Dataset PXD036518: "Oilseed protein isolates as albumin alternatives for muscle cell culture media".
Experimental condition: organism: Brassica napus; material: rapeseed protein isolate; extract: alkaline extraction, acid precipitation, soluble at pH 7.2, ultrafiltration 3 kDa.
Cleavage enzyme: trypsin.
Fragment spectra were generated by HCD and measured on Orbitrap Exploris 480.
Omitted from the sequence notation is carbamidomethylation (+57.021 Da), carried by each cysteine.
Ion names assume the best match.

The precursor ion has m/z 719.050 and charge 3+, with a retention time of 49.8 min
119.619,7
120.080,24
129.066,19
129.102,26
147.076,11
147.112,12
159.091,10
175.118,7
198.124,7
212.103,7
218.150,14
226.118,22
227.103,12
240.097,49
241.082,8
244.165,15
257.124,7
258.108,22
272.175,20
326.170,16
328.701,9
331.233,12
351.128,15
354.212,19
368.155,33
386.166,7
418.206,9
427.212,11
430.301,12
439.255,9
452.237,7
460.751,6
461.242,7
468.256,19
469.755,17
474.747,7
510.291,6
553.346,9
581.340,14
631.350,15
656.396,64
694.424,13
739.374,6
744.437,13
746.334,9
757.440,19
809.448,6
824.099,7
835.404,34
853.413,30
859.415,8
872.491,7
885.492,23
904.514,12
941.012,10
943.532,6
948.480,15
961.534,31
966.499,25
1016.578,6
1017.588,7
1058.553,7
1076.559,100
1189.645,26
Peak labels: 147.11 y1 | 218.15 y2 | 331.23 y3 | 430.30 y4 | 656.40 y6 | 328.70 y6^2 | 757.44 y7 | 904.51 y8 | 961.53 y9 | 1076.56 y10 | 1189.65 y11 | 885.49 y16^2 | 258.11 b2 | 386.17 b3 | 739.37 b6 | 853.41 b7 | 427.21 b7^2 | 966.50 b8 | 129.10 y1-H2O | 943.53 y9-H2O | 1058.55 y10-H2O | 941.01 y17-NH3^2 | 240.10 b2-H2O | 241.08 b2-NH3 | 368.16 b3-H2O | 835.40 b7-H2O | 418.21 b7-H2O^2 | 948.48 b8-H2O | 474.75 b8-H2O^2 | 198.12 int QP-CO | 226.12 int QP | 227.10 int PE | 257.12 int QQ | 326.17 int PEV | 354.21 int PQK | 439.26 int PEVL | 468.26 int PQKN | 510.29 int PEVLA | 581.34 int PQKNI | 694.42 int PQKNIL | 120.08 imm F
ID: EQQPQKNILN[Deamidated]GFTPEVLAK [confident]
Chemical formula: C96H155N25O31 | Matched intensity: 78% | Bonds covered: 14 of 18